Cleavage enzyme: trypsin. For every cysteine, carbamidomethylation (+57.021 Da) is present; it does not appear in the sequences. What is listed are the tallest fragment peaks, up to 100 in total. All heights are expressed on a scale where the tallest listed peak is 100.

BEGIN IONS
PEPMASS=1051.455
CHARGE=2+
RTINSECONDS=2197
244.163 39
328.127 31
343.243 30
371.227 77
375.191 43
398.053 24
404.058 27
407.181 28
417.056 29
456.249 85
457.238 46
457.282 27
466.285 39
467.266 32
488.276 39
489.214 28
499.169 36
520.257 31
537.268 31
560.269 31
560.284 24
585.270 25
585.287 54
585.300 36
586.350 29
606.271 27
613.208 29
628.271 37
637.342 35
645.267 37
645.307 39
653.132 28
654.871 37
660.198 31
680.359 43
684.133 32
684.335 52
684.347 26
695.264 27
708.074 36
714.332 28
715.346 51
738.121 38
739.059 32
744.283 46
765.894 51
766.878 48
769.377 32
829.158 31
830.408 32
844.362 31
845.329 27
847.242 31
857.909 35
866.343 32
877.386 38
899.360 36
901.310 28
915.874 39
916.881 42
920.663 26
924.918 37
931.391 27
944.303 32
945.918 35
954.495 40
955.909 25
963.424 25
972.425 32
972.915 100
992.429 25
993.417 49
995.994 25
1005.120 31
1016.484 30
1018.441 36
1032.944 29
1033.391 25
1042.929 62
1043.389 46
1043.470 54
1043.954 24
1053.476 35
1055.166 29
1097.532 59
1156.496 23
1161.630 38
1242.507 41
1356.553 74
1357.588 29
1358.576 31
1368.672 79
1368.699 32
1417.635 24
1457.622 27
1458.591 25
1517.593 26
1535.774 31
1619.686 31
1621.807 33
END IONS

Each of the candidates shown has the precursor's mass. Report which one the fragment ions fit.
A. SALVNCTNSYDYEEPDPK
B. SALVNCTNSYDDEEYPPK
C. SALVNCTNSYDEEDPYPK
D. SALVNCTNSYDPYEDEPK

A fits best. Matched b and y ions per candidate: 15 for A, 11 for B, 11 for C and 11 for D.

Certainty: confident
Interpreted peaks:
m/z 244.163: y2
m/z 371.227: b4
m/z 456.249: y4
m/z 467.266: b5-H2O
m/z 585.287: y5
m/z 628.271: b6-NH3
m/z 645.307: b6
m/z 714.332: y6
m/z 866.343: y14 2+
m/z 877.386: y7
m/z 915.874: y15 2+
m/z 963.424: y16-H2O 2+
m/z 972.425: y16 2+
m/z 992.429: y8
m/z 1042.929: parent-NH3 2+
m/z 1242.507: y10
m/z 1356.553: y11
m/z 1457.622: y12
m/z 1517.593: b13